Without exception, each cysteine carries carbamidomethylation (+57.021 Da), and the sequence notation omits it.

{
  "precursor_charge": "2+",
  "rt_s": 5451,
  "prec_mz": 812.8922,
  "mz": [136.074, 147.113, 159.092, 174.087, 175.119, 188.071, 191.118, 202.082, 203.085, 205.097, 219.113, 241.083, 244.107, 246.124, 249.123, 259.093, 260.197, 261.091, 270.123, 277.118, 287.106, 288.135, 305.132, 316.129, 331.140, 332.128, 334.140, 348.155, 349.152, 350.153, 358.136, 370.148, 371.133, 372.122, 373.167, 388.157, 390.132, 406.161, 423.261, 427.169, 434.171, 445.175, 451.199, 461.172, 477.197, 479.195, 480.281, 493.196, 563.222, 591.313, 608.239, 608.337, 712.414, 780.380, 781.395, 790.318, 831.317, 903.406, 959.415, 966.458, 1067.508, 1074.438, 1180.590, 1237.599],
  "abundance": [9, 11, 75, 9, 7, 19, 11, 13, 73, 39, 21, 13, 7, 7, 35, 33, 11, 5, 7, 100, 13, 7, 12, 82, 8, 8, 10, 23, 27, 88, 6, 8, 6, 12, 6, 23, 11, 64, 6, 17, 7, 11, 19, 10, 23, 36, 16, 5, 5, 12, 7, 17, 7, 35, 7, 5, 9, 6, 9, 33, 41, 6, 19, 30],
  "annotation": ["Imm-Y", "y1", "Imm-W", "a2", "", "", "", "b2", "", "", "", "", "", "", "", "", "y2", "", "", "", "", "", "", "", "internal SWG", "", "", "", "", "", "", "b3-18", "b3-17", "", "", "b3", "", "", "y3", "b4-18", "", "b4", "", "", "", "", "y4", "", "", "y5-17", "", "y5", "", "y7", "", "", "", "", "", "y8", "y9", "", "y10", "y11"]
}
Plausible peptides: {"NSWGLTWGDQGYIK": "firm, 99%"}
Monoisotopic mass: 1623.7682 Da | Bonds covered: 11 of 13 | Protein: Peptidase C1A papain C-terminal domain-containing protein (g.39056, A0A1B6FI67) | Observed mass: 1623.770 Da | Residues whose order the peaks leave open: N1-S2, G8-D9

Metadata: Conditions of this sample: organism: Cuerna striata; material: spermatostyles (pooled from several males); extract: SDS-PAGE gel slice, in-gel tryptic digest; fraction: gel slice 3. Digest: trypsin. Instrument = Orbitrap Fusion Lumos.